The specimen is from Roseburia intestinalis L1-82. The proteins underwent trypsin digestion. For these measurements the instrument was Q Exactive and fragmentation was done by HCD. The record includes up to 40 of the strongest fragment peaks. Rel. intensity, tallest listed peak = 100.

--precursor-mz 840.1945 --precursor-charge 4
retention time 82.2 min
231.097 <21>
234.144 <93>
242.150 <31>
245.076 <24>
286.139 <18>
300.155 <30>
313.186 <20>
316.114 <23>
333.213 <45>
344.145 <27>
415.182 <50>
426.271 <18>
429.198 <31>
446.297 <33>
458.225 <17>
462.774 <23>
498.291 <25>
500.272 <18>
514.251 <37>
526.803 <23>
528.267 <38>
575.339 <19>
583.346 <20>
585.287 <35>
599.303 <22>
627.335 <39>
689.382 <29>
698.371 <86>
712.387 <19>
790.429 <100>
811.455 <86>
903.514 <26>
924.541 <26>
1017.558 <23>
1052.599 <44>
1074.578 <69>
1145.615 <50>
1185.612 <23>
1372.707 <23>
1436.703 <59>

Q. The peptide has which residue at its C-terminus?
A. Lysine, K.

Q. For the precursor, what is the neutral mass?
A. Computed: 3356.749 Da. Method: (m/z − 1.00728) × 4.

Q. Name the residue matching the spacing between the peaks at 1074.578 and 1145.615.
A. That is a gap of 71.037, so it matches alanine (A) (residue mass 71.037).

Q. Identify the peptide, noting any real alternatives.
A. IADEVVAIIAGLAATEVEGVGSM(+15.99)AGNITNELVSK
Probability: 0.99

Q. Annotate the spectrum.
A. 231.10 -> internal TE, 234.14 -> y2, 242.15 -> internal IAG, 245.08 -> internal DE, 286.14 -> internal VEG, 300.16 -> b3, 313.19 -> internal AGLA, 316.11 -> internal ADE, 333.21 -> y3, 344.15 -> internal DEV, 415.18 -> internal ADEV, 429.20 -> b4, 446.30 -> y4, 458.23 -> internal ITNE, 500.27 -> y9-H2O^2+, 528.27 -> b5, 575.34 -> y5, 627.34 -> b6, 689.38 -> y6, 698.37 -> b7, 790.43 -> y7, 811.46 -> b8, 903.51 -> y8, 924.54 -> b9, 1017.56 -> y9, 1052.60 -> b11, 1074.58 -> y10, 1145.62 -> y11, 1372.71 -> y14-CH4SO, 1436.70 -> y14

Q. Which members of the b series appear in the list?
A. b3, b4, b5, b6, b7, b8, b9 and b11.

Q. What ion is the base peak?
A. That peak, m/z 790.429, is y7: the last 7 residues (TNELVSK), charge 1+.

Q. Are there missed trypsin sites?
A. There are none.